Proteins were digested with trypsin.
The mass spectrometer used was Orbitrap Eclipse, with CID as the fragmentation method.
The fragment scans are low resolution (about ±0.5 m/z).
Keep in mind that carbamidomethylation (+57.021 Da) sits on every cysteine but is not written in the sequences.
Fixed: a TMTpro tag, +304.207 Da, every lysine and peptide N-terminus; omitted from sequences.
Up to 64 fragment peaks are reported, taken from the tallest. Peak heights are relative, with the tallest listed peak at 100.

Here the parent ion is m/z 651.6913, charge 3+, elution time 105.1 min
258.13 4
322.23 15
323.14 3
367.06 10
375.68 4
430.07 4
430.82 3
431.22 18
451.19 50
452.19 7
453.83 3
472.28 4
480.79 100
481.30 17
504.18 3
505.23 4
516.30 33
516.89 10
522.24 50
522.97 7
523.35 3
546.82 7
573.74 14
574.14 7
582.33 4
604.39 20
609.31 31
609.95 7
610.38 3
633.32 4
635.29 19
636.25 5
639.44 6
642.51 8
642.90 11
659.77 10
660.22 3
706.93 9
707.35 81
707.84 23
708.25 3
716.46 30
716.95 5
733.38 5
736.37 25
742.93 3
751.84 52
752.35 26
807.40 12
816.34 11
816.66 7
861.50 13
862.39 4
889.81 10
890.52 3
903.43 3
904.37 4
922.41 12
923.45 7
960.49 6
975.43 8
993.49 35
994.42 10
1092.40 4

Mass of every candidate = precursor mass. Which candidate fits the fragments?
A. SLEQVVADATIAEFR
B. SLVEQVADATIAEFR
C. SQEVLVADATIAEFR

The answer is SLVEQVADATIAEFR, option B. Matched b and y ions per candidate: 14 for A, 16 for B and 13 for C.

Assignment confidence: very high
Annotation: 322.23 is y2, 451.19 is y3, 522.24 is y4, 635.29 is y5, 736.37 is y6, 807.40 is y7, 922.41 is y8, 993.49 is y9, 546.82 is y10²⁺, 604.39 is b3, 733.38 is b4, 861.50 is b5, 431.22 is b5²⁺, 960.49 is b6, 480.79 is b6²⁺, 516.30 is b7²⁺, 573.74 is b8²⁺, 609.31 is b9²⁺, 659.77 is b10²⁺, 716.46 is b11²⁺, 751.84 is b12²⁺, 816.34 is b13²⁺, 889.81 is b14²⁺, 504.18 is y4-H2O, 975.43 is y9-H2O, 707.35 is b11-H2O²⁺, 742.93 is b12-H2O²⁺, 452.19 is y3+i, 636.25 is y5+i, 862.39 is b5+i, 923.45 is y8+i, 994.42 is y9+i